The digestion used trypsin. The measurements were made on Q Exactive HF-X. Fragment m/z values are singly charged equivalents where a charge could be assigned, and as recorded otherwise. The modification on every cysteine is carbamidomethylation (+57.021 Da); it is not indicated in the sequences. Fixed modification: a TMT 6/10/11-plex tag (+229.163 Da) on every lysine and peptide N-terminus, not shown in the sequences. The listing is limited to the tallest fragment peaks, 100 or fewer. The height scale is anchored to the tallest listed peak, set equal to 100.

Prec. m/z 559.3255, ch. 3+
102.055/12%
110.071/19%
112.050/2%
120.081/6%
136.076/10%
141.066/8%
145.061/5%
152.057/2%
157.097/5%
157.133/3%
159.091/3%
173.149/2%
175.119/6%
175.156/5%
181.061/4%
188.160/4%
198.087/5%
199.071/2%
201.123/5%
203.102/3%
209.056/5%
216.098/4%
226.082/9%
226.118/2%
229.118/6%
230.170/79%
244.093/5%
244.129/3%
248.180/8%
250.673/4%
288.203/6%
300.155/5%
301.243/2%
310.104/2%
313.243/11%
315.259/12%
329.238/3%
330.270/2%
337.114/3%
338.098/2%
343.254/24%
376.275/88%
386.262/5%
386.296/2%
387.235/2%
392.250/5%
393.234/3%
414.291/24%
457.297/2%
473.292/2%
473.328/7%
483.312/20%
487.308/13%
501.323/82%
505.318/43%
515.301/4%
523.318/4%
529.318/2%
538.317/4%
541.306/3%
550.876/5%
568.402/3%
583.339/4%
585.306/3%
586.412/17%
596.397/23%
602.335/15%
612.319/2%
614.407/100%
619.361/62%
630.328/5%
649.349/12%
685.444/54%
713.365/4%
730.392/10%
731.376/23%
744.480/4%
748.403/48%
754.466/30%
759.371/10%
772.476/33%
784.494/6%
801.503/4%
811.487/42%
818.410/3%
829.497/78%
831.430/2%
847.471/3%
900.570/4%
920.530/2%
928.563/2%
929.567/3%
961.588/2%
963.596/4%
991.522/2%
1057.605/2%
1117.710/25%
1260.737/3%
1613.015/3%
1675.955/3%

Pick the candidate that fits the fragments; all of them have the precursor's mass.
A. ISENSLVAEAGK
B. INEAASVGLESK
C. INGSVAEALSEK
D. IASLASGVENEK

IASLASGVENEK, option D. Number of matched b and y ions: 2 for A, 3 for B, 5 for C and 15 for D.

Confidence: high
Peak annotations:
614.41,b4
376.28,y1
501.32,b3
230.17,intact tag
829.50,b7
619.36,y3
685.44,b5
748.40,y4
505.32,y2
811.49,b7-H2O
772.48,b6
754.47,b6-H2O
343.25,b1
414.29,b2
731.38,y4-NH3
596.40,b4-H2O
483.31,b3-H2O
586.41,a4
602.34,y3-NH3
487.31,y2-H2O
315.26,a1
102.06,immonium E
730.39,y4-H2O
226.08,int(EN-H2O)
473.33,a3
229.12,int(VE)
201.12,int(SL)
157.10,int(GV)
198.09,int(ASG-H2O)
145.06,int(SG)
244.09,int(EN)
801.50,a7
900.57,a8
216.10,int(ASG)
744.48,a6
244.13,int(SGV)
1675.96,p
847.47,y5
1057.61,b9
226.12,int(SGV-H2O)
991.52,y7
386.30,a2
928.56,b8